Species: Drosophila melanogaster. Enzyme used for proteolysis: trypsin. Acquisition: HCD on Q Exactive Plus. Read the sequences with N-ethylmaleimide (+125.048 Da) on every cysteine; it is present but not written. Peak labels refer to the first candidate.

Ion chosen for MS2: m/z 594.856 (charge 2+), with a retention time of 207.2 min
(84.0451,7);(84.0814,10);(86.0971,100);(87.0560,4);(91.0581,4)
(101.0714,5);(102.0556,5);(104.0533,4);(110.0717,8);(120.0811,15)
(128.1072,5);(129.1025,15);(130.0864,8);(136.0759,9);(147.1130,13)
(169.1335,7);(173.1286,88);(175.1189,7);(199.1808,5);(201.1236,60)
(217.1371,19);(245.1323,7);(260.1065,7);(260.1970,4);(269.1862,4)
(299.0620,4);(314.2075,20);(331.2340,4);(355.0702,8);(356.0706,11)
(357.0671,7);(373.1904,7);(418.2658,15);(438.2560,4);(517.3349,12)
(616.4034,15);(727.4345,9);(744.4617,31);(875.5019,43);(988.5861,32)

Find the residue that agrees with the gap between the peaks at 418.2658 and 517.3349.
The gap comes to 99.0691. The residue that fits is valine (V), residue mass 99.0684.

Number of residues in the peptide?
Residues: 11.

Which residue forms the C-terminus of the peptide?
K = lysine.

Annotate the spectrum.
y1 +K 147.11; y2 +L 260.20; y3 +A 331.23; y4 +S 418.27; y5 +V 517.33; y6 +V 616.40; y7 +Q 744.46; y8 +M 875.50; y8++ 438.26; y9 +I 988.59; b2 +SI 201.12; b3 +I 314.21; y1-H2O 129.10; y1-NH3 130.09; y7-NH3 727.43; a2 173.13; internal IM-CO 217.14; internal IM 245.13; internal MQ 260.11; internal IMQ 373.19; imm Q-NH3 84.05; imm K-NH3 84.08; imm L/I 86.10; imm Q 101.07; imm M 104.05

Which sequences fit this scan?
SIIMQVVSALK
Match probability: 0.99

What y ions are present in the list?
y1, y2, y3, y4, y5, y6, y7, y8 and y9.